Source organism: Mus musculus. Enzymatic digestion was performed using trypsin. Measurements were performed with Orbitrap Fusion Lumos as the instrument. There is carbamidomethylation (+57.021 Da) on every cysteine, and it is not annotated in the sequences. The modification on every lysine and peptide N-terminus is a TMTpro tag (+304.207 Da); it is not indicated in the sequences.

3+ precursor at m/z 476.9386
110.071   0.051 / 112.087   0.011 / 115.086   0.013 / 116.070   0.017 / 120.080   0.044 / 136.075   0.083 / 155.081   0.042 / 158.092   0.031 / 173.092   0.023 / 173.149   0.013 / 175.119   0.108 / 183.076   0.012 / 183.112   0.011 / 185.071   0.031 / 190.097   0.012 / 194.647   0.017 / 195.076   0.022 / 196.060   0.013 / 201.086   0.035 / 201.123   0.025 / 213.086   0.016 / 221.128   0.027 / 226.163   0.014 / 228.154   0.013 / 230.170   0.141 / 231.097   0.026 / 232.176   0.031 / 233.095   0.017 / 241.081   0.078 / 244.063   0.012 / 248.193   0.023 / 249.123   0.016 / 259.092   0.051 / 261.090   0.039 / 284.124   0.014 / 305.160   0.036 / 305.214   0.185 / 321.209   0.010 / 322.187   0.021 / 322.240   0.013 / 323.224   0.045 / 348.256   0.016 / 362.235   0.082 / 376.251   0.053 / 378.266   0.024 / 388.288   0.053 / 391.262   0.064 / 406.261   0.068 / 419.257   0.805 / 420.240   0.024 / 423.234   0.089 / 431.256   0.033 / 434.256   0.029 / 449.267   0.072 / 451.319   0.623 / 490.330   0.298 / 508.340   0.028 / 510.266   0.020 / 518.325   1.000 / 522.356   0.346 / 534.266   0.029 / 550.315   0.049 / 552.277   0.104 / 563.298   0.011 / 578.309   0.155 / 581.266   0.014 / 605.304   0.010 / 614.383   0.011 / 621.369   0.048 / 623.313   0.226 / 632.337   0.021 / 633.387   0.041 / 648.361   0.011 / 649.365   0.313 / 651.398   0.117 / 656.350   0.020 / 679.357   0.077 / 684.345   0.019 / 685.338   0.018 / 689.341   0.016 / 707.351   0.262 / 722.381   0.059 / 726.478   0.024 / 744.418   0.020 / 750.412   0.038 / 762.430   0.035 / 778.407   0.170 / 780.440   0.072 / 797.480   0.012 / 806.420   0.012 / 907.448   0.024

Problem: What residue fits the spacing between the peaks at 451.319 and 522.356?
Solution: The interval measures 71.037 and matches alanine (A), residue mass 71.037.

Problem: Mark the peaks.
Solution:
173.092,int(EA-CO)
183.076,int(EA-H2O)
201.086,int(EA)
226.163,y1 2+
231.097,int(EE-CO)
233.095,int(ME-CO)
241.081,int(EE-H2O)
259.092,int(EE)
261.090,int(ME)
305.214,cleaved tag
391.262,a1
419.257,b1
451.319,y1
490.330,a2
518.325,b2
522.356,y2
621.369,a3
632.337,b3-NH3
633.387,y3-H2O
649.365,b3
651.398,y3
750.412,a4
762.430,y4-H2O
778.407,b4
780.440,y4
907.448,b5

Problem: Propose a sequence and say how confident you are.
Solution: NVMEEAK - 0.99